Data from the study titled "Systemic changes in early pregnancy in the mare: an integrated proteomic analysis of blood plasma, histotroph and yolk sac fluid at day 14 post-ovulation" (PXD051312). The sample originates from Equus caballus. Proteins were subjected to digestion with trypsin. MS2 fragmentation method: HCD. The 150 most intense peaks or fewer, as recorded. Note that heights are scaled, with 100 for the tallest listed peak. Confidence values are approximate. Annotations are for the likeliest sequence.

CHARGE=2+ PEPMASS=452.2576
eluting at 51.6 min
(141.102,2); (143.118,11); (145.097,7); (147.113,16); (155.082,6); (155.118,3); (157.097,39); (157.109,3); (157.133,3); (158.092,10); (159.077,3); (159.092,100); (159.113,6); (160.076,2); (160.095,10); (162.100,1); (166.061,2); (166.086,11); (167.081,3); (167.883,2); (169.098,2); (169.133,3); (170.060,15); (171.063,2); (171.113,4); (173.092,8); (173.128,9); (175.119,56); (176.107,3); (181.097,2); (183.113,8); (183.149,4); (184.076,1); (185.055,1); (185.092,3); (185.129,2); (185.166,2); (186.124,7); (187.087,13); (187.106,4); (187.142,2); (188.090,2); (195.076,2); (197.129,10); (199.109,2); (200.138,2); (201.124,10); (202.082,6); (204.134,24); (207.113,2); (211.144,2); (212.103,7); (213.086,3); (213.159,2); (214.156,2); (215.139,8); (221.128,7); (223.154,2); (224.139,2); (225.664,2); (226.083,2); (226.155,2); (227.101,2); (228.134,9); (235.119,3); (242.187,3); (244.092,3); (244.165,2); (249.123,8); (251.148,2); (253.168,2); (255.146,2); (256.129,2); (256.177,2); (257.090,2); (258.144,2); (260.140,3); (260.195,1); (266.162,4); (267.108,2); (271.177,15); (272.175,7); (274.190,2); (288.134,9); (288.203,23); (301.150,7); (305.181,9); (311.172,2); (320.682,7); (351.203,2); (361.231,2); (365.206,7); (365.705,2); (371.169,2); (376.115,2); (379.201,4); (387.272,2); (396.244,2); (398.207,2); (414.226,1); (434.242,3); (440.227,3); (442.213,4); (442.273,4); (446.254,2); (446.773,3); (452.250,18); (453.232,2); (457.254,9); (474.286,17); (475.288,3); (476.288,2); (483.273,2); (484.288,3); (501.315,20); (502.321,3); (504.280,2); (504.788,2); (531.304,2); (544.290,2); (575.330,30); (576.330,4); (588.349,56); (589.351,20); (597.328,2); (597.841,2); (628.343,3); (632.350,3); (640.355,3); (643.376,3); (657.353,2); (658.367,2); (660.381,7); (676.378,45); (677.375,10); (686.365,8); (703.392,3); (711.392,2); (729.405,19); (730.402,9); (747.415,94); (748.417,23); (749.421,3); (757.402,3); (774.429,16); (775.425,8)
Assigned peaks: y1 +R = 175.119, y2 +L = 288.203, y3 +W = 474.286, y4 +T = 575.330, y5 +T = 676.378, y6 +A = 747.415, b2 +GV = 157.097, b3 +A = 228.134, y1-H2O = 157.109, y1-NH3 = 158.092, y2-NH3 = 271.177, y3-NH3 = 457.254, y5-H2O = 658.367, y6-H2O++ = 365.206, b4-H2O = 311.172, a3 = 200.138, VA-CO internal = 143.118, AT-CO internal = 145.097, AT-H2O internal = 155.082, VA internal = 171.113, AT internal = 173.092, TW-CO internal = 260.140, TW internal = 288.134, W immonium = 159.092, W immonium iso1 = 160.095, y6-H2O++ iso1 = 365.705, y3 iso1 = 475.288, y4 iso1 = 576.330, y5 iso1 = 677.375, y6 iso1 = 748.417, y6 iso2 = 749.421
Peptide call: GVATTWLR [very strong, 99%]
Formula: C41H66N12O11
Calculated mass: 902.4974 Da
Explained intensity: 50%
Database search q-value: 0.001
Protein: NADPH--cytochrome P450 reductase (POR, A0A9L0S2P0)
Protein positions: 547-554
Protein's organism: Equus caballus
Neutral mass: 902.501 Da